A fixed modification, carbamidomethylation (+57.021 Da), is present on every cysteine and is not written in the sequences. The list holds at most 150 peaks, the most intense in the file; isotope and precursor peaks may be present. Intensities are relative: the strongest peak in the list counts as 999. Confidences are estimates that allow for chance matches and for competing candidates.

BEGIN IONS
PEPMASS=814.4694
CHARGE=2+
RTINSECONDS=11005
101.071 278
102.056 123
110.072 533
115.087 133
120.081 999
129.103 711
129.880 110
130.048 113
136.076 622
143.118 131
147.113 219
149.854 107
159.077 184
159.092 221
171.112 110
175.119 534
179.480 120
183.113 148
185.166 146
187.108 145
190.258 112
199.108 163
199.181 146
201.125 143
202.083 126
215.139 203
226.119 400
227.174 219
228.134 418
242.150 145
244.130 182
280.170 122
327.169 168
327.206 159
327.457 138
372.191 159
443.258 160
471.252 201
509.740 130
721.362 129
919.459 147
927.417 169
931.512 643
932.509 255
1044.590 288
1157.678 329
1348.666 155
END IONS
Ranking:
1) GSVQVILPLSESTAVK (prob. 0.90)
Modifications: none; Share of listed intensity explained: 38%; Backbone bonds with an ion: 7 of 15; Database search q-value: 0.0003; Protein: Peptidase, S41 family (L490_0031, A0ABR4R8C3); Protein positions: 351-366; Protein's organism: Bordetella bronchiseptica; Order not shown by the fragments: G1-V3, P8-L9, S10-V15
Identified fragments: y1-H2O = 129.103, y9 = 931.512, b3-H2O = 226.119, y11 = 1157.678, y10 = 1044.590, imm. Q = 101.071, y9 isotope = 932.509, y1 = 147.113, b5 = 471.252, b3 = 244.130, a5 = 443.258, int VQV = 327.206, b4 = 372.191, y7 = 721.362, imm. E = 102.056

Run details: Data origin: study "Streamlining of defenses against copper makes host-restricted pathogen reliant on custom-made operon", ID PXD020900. The sample was taken from Bordetella bronchiseptica. Recorded for this sample: material: cells; medium: Stainer-Scholte medium. Peptides were produced with trypsin as the protease. Acquisition was done on Q Exactive.